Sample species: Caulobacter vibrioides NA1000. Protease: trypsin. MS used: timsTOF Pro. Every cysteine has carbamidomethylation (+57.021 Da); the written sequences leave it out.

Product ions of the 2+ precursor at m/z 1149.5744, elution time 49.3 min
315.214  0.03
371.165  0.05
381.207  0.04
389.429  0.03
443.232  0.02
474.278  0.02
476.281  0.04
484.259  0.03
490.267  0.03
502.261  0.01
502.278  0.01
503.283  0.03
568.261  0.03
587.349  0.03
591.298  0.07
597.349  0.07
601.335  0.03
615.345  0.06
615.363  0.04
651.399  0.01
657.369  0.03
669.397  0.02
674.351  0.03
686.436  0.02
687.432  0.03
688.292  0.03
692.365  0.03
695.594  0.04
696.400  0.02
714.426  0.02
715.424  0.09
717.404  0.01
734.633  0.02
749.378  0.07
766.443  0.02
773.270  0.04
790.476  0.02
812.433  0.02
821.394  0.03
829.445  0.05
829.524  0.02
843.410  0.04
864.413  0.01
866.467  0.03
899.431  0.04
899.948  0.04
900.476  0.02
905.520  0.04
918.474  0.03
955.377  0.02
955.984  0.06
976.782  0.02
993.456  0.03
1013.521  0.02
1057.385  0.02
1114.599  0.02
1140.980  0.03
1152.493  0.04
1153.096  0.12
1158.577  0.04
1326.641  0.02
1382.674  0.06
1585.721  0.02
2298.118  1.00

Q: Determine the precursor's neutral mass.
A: Computed: 2297.134 Da. Method: (m/z − 1.00728) × 2.

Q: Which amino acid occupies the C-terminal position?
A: That is arginine (R).

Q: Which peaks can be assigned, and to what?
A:
- 484.259: b5-18
- 490.267: y4
- 502.261: b5
- 591.298: y5
- 597.349: b6-18
- 615.345: b6
- 674.351: y6-18
- 692.365: y6
- 696.400: b7-18
- 714.426: b7
- 749.378: y7
- 829.445: b8
- 864.413: y8
- 1158.577: b12
- 1382.674: y13
- 2298.118: prec

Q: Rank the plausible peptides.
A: MGSLLLVDSGGQYLDGTTDVTR (confidence 0.90)

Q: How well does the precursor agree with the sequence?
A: From the calculated m/z, 1149.5677, an error of +5.8 ppm follows.

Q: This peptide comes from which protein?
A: Xaa-pro aminopeptidase (CCNA_01593, A0A0H3C8H0), residues 398 to 419.

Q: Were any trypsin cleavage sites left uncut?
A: No.